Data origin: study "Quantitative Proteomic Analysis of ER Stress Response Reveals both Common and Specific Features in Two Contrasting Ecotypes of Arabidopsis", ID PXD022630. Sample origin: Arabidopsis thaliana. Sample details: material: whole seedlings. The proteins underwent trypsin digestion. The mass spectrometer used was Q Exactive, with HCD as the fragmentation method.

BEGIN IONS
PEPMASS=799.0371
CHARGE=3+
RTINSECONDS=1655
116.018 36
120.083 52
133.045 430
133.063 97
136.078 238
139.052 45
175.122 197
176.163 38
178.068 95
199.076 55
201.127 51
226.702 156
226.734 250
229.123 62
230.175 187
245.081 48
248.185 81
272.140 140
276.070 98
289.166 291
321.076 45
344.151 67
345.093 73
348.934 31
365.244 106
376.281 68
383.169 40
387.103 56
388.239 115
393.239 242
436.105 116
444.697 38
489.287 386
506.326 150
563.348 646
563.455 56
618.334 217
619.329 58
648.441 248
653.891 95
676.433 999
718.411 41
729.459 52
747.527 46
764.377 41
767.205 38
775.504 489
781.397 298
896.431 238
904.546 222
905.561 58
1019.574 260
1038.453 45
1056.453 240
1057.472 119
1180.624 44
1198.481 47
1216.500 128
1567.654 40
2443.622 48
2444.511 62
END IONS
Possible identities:
  (tmt)-YIGIVEDC(cam)C(cam)C(cam)DYETVNR | 0.99
PTMs: a TMT 6/10/11-plex tag on the N-terminus, carbamidomethylation on C8, carbamidomethylation on C9 and carbamidomethylation on C10; Theoretical neutral mass: 2394.0493 Da; Mass error: +16.8 ppm; Observed mass: 2394.089 Da
Peak annotations: 676.433 -> b(4) | 563.348 -> b(3) | 775.504 -> b(5) | 133.045 -> immonium C(cam) | 489.287 -> y(4) | 781.397 -> y(6) | 289.166 -> y(2) | 1019.574 -> b(7) | 648.441 -> a(4) | 393.239 -> b(1) | 1056.453 -> y(8) | 136.078 -> immonium Y | 896.431 -> y(7) | 904.546 -> b(6) | 618.334 -> y(5) | 175.122 -> y(1) | 230.175 -> cleaved tag | 506.326 -> b(2) | 272.140 -> y(2)-NH3 | 1216.500 -> y(9) | 1057.472 -> y(8) 13C | 436.105 -> internal DC(cam)C(cam) | 388.239 -> y(3) | 365.244 -> a(1) | 276.070 -> internal DC(cam) | 344.151 -> internal VED | 229.123 -> internal VE | 905.561 -> b(6) 13C | 619.329 -> y(5) 13C | 201.127 -> internal TV | 245.081 -> internal ED | 1198.481 -> y(9)-H2O | 1038.453 -> y(8)-H2O | 321.076 -> internal C(cam)C(cam) | 764.377 -> y(6)-NH3